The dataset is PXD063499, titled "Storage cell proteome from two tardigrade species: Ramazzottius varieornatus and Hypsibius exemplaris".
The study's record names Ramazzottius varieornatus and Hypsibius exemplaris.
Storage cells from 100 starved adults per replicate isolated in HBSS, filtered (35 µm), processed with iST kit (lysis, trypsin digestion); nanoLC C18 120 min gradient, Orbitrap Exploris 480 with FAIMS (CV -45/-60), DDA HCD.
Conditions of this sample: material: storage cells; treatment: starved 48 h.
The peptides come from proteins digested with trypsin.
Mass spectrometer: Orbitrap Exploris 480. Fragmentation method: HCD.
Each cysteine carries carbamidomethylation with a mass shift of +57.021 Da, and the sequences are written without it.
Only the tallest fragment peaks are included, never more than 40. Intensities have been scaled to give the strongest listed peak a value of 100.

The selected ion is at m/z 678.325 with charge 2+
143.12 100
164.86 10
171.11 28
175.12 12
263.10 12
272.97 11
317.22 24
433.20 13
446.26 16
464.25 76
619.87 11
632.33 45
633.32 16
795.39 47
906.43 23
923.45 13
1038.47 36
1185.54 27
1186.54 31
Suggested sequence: GIFDQYGEEGLK
Probability: 99%
Could also be: nothing close
Formula: C61H90N14O21
Calculated monoisotopic mass: 1354.6405 Da
Matched intensity: 75%
Source protein: DnaJ-like protein subfamily B member 4 (BV898_12428, A0A1W0WDS6)
Residues: 55-66
Organism: Hypsibius exemplaris
Observed mass: 1354.635 Da
Stretches of unproven order: G1-I2, G7-E8, G10-K12
Fragment matches: {"143.12": "a2", "795.39": "y7", "632.33": "y6", "1038.47": "y9", "1186.54": "y10 M+1", "171.11": "b2", "1185.54": "y10", "317.22": "y3", "906.43": "y8-NH3", "446.26": "y4", "923.45": "y8", "433.20": "b4", "263.10": "internal FD"}